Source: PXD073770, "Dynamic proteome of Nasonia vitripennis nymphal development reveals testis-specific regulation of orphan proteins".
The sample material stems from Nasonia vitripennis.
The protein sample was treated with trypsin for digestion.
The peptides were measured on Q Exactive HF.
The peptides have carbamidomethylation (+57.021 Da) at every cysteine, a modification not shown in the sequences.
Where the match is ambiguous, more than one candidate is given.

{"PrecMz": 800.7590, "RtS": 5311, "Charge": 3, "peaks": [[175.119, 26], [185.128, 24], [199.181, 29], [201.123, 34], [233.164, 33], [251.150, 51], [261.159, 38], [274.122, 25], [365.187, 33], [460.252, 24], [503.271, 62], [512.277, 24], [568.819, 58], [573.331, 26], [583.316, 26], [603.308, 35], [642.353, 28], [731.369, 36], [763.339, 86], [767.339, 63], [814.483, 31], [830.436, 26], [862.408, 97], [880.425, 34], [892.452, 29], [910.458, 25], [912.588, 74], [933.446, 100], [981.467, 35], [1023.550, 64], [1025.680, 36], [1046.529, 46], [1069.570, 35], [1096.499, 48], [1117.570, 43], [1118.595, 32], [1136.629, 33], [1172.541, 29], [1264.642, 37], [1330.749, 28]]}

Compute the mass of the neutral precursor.
Applying (m/z − 1.00728) × 3 yields 2399.255 Da.

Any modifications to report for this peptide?
Negative.

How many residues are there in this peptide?
21 residues long.

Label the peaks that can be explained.
b5 at 583.316; y5 at 603.308; y6 at 763.339; y7 at 862.408; b8-H2O at 892.452; b8 at 910.458; y8 at 933.446; b9 at 1023.550; y9 at 1046.529; y10 at 1117.570; b10 at 1136.629; y11 at 1264.642

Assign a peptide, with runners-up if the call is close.
QLVQNPETLIFALAVCAQQEK 99%
Further peaks fit a co-eluting peptide: LFAQLIENNDFDTLCEIMSK, charge 3, m/z 801.05; its peaks: b2 at 261.159; y3 at 365.187; b4 at 460.252; y6 at 767.339; y7 at 880.425; y8 at 981.467; y9 at 1096.499